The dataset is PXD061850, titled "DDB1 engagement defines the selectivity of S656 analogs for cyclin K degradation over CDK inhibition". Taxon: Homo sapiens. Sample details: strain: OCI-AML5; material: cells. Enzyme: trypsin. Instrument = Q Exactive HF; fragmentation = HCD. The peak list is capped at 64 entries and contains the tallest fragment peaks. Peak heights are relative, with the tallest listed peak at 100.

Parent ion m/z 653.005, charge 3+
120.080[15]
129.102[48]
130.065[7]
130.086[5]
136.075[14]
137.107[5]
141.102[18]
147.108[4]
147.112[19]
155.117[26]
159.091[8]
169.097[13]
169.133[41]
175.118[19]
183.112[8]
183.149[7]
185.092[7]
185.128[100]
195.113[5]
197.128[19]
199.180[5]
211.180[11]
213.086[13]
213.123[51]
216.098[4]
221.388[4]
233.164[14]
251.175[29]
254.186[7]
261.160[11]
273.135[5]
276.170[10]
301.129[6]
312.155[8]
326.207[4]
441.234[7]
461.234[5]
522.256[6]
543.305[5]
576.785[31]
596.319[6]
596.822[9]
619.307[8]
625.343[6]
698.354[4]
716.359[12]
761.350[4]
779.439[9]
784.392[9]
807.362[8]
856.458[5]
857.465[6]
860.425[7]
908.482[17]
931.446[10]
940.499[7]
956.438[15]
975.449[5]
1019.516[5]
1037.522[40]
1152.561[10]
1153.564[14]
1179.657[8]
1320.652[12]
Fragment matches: 147.11 [y1] | 461.23 [y5] | 784.39 [y8] | 956.44 [y10] | 1152.56 [y12] | 576.79 [y12²⁺] | 1320.65 [y14] | 213.12 [b2] | 326.21 [b3] | 441.23 [b4] | 129.10 [y1-H2O] | 130.09 [y1-NH3] | 195.11 [b2-H2O] | 185.13 [a2] | 312.16 [int DPV] | 1153.56 [y12 isotope]
Peptide: (+26.02)-SVIDPVPAPVGDSHVDGAAK
Match confidence: low